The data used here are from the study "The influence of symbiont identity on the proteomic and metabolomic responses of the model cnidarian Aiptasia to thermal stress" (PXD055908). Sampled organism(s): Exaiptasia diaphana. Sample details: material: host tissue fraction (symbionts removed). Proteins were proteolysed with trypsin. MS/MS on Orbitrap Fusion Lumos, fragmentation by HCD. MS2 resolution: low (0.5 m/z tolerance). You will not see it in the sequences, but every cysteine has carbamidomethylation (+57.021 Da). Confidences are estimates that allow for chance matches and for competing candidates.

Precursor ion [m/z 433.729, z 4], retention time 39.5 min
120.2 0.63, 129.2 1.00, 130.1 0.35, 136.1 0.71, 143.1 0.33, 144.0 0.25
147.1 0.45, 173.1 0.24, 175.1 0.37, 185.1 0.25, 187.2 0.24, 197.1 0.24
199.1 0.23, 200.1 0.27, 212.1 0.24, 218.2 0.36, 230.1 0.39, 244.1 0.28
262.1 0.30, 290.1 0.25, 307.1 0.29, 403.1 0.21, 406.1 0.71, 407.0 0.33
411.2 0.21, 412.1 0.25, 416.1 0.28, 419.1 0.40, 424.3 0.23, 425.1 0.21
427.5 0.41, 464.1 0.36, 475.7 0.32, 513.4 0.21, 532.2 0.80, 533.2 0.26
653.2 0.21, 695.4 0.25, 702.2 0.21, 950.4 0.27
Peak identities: {"129.2": "y(1)-H2O", "532.2": "y(9)^2", "136.1": "imm. Y", "147.1": "y(1)", "427.5": "y(7)^2", "230.1": "b(2)", "218.2": "y(2)", "464.1": "y(12)^3", "475.7": "y(8)^2", "200.1": "y(2)-H2O", "950.4": "y(8)", "695.4": "y(12)^2", "212.1": "b(2)-H2O", "513.4": "a(5)"}
Top candidate: DNLPTKLPNYDKDAK (high, 99%)
Monoisotopic mass: 1730.8839 Da | Share of listed intensity explained: 44% | Bonds covered: 7 of 14 | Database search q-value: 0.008 | Order not shown by the fragments: D1-N2, P4-K6, N9-D13